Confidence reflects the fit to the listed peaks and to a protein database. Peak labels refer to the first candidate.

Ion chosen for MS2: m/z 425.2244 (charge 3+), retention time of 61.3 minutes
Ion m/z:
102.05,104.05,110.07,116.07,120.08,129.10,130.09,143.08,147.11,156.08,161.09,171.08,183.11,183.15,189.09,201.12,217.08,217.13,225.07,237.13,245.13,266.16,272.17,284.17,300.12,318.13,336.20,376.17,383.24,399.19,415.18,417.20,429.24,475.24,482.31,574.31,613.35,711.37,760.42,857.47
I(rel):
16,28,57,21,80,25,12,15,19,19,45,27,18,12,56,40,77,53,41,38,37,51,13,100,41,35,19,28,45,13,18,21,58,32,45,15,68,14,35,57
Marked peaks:
102.05  immonium E
104.05  immonium M
110.07  immonium H
120.08  immonium F
129.10  y1-18
130.09  y1-17
147.11  y1
161.09  a2
171.08  b2-18
189.09  b2
217.08  internal SE
217.13  internal PF-28
237.13  internal VH
245.13  internal PF
266.16  y2-18
284.17  y2
300.12  b3-18
318.13  b3
336.20  internal VVH
376.17  internal PFM
383.24  y3
399.19  b4-18
417.20  b4
429.24  y7(2+)
475.24  internal VPFM
482.31  y4
574.31  internal PFMVV
613.35  y5
711.37  internal PFMVVH
760.42  y6
857.47  y7
Leading candidate: TSEVPFMVVHK
Confidence in the match: 0.99
PTMs: none; Elemental formula: C58H92N14O16S; Error: -1.8 ppm; Explained intensity: 86%; Measured neutral mass: 1272.651 Da; Residues whose order the peaks leave open: T1-S2

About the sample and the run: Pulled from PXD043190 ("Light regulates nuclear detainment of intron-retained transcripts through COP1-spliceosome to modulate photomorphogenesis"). The sample comes from Arabidopsis thaliana. Sample details: genotype: DCS1 overexpression (YFP tag); treatment: immunoprecipitation bait DCS1 (YFP tag). The protease here was trypsin. Instrument: Orbitrap Fusion; fragmentation: HCD.